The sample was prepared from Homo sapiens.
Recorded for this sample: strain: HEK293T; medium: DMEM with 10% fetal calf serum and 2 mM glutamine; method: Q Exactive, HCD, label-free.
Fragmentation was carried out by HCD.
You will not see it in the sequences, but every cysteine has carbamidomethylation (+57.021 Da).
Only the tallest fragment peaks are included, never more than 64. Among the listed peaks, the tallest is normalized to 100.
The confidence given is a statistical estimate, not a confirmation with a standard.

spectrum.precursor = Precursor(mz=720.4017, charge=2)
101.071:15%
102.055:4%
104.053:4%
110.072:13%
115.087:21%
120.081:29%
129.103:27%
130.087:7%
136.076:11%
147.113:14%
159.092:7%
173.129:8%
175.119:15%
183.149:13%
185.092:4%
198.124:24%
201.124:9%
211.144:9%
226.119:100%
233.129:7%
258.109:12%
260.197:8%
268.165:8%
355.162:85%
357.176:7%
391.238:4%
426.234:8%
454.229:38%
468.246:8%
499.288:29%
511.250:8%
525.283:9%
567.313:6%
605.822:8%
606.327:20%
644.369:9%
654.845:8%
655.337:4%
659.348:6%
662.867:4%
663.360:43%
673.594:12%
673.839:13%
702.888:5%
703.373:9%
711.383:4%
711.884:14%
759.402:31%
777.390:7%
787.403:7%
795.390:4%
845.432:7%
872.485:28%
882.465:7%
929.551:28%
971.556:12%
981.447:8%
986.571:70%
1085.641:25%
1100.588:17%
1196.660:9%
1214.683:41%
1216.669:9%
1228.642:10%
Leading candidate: PQEVGPLLNTMIK
Confidence in the match: very strong
Modified residues: none | Elemental formula: C64H110N16O19S | Theoretical neutral mass: 1438.7854 Da | Error: +2.4 ppm | Intensity explained: 62% | Backbone bonds with an ion: 8 of 12 | Protein match: Hypoxia-inducible factor 1-alpha inhibitor (HIF1AN, Q9NWT6) | Protein's organism: Homo sapiens | Precursor neutral mass: 1438.789 Da
Peaks accounted for:
147.113: y1
260.197: y2
391.238: y3
606.327: y5
929.551: y8
986.571: y9
1085.641: y10
1214.683: y11
226.119: b2
355.162: b3
454.229: b4
511.250: b5
129.103: y1-H2O
130.087: y1-NH3
662.867: y12-H2O++
663.360: y12-NH3++
703.373: b7-H2O
198.124: a2
426.234: a4
711.884: prec-NH3++
183.149: internal PL-CO
211.144: internal PL
258.109: internal QE
268.165: internal GPL
357.176: internal QEV
101.071: imm(Q)
102.055: imm(E)
104.053: imm(M)